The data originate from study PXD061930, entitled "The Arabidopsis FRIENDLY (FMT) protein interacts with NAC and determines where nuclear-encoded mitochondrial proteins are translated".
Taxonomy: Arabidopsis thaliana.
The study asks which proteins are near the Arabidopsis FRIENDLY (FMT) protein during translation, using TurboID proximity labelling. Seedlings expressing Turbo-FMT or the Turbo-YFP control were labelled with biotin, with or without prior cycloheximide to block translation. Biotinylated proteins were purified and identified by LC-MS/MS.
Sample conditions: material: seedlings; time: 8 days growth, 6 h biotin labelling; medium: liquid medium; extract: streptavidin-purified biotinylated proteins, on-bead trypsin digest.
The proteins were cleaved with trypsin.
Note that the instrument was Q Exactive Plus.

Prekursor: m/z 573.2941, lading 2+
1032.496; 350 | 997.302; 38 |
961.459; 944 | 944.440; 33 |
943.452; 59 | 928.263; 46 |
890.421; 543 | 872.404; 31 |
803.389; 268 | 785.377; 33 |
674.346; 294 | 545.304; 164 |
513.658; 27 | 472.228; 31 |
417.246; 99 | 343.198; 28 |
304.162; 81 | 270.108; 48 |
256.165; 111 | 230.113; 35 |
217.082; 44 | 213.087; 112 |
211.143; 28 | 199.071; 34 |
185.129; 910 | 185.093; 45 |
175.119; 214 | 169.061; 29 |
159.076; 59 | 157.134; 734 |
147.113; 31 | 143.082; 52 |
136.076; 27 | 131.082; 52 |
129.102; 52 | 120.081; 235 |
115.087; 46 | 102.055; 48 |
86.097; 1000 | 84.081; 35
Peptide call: LAASEEQLER
Certainty: 0.99
PTMs: none
Matched intensity: 89%
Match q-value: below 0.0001
Observed mass: 1144.574 Da
Residues the ladder does not order: none
Interpreted peaks: 175.119 is y1, 304.162 is y2, 417.246 is y3, 545.304 is y4, 674.346 is y5, 803.389 is y6, 890.421 is y7, 961.459 is y8, 1032.496 is y9, 185.129 is b2, 256.165 is b3, 343.198 is b4, 785.377 is y6-H2O, 872.404 is y7-H2O, 943.452 is y8-H2O, 944.440 is y8-NH3, 472.228 is y8-H2O++, 157.134 is a2, 115.087 is internal AA-CO, 131.082 is internal AS-CO, 143.082 is internal AA, 159.076 is internal AS, 199.071 is internal SE-H2O, 217.082 is internal SE, 230.113 is internal AAS, 86.097 is immonium L/I, 102.055 is immonium E